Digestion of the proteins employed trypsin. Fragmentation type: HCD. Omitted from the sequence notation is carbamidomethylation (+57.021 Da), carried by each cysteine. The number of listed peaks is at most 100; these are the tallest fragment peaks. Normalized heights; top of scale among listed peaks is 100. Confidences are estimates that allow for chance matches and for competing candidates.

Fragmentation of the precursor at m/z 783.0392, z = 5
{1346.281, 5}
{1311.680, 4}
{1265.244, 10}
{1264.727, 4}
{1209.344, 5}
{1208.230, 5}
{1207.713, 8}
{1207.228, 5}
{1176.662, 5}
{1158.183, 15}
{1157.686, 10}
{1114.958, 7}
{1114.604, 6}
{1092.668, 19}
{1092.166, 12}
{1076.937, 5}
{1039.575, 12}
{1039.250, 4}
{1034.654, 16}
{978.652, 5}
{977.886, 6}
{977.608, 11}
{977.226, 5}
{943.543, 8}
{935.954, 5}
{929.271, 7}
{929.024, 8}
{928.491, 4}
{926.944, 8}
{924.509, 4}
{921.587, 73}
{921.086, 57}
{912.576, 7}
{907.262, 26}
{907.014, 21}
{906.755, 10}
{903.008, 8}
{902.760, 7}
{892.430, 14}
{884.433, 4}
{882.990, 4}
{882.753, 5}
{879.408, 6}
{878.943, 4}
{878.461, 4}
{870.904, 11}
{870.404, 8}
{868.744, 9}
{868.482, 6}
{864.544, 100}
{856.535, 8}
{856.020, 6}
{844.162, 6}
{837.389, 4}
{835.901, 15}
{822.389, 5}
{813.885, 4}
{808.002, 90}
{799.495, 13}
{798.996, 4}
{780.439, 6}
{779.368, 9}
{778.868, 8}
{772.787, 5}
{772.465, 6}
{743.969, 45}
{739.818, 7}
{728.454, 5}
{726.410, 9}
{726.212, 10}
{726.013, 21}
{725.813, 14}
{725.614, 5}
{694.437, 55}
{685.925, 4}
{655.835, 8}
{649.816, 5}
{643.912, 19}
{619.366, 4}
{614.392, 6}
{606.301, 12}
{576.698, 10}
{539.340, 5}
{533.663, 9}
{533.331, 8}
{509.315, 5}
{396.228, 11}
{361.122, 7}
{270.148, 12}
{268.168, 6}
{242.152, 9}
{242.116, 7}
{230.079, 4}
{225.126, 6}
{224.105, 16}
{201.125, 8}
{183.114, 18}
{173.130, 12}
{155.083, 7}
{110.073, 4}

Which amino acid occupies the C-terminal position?
Arginine, symbol R.

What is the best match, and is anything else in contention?
- ISSPGLQLWTHYDVMDNLLIQVTGKKRVVLFSPR [very high]

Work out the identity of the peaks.
y5: 619.37
y11²⁺: 643.91
y12²⁺: 694.44
y13²⁺: 743.97
y14²⁺: 808.00
y15²⁺: 864.54
y15³⁺: 576.70
y16²⁺: 921.09
y16³⁺: 614.39
y18²⁺: 1034.65
y19²⁺: 1092.17
y19³⁺: 728.45
y20²⁺: 1157.69
y21²⁺: 1207.23
y22²⁺: 1264.73
y23²⁺: 1346.28
y24³⁺: 943.54
y25³⁺: 977.23
y26³⁺: 1039.25
y27³⁺: 1076.94
y31⁵⁺: 725.61
b2: 201.13
y7-H2O: 799.50
y12-NH3²⁺: 685.93
y14-H2O²⁺: 799.00
y15-NH3²⁺: 856.02
y16-NH3²⁺: 912.58
b2-H2O: 183.11
b3-H2O: 270.15
a2: 173.13
internal PG: 155.08
internal SPG-H2O: 224.11
internal DN: 230.08
internal SPG: 242.12
internal LQ: 242.15
internal PGL: 268.17
internal MDN: 361.12
internal PGLQ: 396.23
internal PGLQL: 509.32
imm(H): 110.07
y31⁵⁺ isotope: 725.81
y31⁵⁺ 2nd isotope: 726.01
y31⁵⁺ 3rd isotope: 726.21
y16²⁺ isotope: 921.59
y26³⁺ isotope: 1039.58
y19²⁺ isotope: 1092.67
y20²⁺ isotope: 1158.18